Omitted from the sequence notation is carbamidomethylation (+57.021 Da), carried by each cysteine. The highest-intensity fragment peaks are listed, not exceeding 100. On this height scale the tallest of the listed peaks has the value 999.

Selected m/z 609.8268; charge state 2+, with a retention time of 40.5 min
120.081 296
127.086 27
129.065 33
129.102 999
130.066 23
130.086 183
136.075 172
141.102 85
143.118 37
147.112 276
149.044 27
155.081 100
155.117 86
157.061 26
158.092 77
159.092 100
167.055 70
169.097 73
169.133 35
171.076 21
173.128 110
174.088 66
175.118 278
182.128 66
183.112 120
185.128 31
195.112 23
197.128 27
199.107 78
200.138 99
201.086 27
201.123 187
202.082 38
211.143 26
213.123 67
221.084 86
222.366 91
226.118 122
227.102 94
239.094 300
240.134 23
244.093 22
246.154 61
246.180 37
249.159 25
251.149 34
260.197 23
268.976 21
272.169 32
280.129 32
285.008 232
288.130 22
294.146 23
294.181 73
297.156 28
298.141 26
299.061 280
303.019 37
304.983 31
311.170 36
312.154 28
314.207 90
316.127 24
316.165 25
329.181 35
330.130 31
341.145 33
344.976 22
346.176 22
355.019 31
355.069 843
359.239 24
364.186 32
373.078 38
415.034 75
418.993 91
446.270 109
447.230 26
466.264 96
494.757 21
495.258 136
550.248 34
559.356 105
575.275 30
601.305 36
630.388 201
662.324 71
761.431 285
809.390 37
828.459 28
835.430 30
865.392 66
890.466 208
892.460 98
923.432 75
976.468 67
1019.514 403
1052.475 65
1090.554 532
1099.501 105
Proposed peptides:
1. KAEEMALSLAR 0.99
Monoisotopic mass: 1217.6438 Da | Precursor mass error: -3.9 ppm | Share of listed intensity explained: 28% | Taxon: Mus musculus | Neutral mass: 1217.639 Da | Order not fixed by the main ion series: none
Assignments: 158.092 = y1-NH3, 175.118 = y1, 182.128 = b2-H2O, 183.112 = b2-NH3, 200.138 = b2, 246.154 = y2, 311.170 = b3-H2O, 312.154 = b3-NH3, 314.207 = internal LSL, 329.181 = b3, 330.130 = internal AEE, 359.239 = y3, 446.270 = y4, 559.356 = y5, 630.388 = y6, 761.431 = y7, 890.466 = y8, 1019.514 = y9, 1090.554 = y10
Probably mixed in: APENFSQNWK, 2+, precursor 610.78. Ions: 147.112 = y1, 169.097 = b2, 298.141 = b3, 447.230 = y3, 662.324 = y5, 809.390 = y6, 923.432 = y7, 1052.475 = y8

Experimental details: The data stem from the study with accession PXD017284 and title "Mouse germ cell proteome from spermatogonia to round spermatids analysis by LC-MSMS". This one is from Mus musculus. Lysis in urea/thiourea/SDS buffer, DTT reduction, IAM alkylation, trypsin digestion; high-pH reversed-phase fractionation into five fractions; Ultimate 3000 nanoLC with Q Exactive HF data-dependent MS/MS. The sample: material: male germ cells; fraction: fraction 2. The proteins were cleaved with trypsin. The measurements used Q Exactive HF as the mass spectrometer and HCD for fragmentation.